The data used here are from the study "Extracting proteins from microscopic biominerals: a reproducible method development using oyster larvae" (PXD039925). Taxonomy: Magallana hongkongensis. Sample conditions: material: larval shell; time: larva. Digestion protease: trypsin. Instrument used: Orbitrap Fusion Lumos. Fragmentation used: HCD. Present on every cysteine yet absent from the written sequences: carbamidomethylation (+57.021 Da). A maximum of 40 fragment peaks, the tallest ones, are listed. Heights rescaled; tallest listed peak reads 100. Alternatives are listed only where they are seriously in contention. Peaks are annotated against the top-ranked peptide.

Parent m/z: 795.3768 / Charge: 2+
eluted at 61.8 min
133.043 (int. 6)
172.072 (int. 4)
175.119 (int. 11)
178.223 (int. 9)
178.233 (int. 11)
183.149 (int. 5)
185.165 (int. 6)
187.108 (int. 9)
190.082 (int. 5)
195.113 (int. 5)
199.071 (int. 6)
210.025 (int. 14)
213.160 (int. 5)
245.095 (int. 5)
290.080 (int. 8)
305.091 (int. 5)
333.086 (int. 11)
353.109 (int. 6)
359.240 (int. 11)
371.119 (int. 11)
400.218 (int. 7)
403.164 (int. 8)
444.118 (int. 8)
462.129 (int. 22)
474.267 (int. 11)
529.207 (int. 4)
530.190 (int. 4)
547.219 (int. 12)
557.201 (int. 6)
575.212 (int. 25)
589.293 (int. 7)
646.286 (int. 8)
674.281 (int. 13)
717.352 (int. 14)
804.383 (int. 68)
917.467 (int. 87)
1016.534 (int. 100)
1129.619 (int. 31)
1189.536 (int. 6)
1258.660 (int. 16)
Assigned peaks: 175.119 y1, 359.240 y3, 474.267 y4, 589.293 y5, 717.352 y6, 804.383 y7, 917.467 y8, 1016.534 y9, 1129.619 y10, 1258.660 y11, 172.072 b2, 444.118 b4-NH3, 557.201 b5-NH3, 185.165 int IV-CO, 213.160 int IV, 290.080 int CE, 403.164 int CEI, 133.043 Imm-C(cam)
Sequences that fit:
* NGCEIVLSQDDAIR - fairly high
Modified residues: only the fixed ones
Error: -7.8 ppm
Share of listed intensity explained: 67%
Bond coverage: 11 of 13
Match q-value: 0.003
Observed mass: 1588.739 Da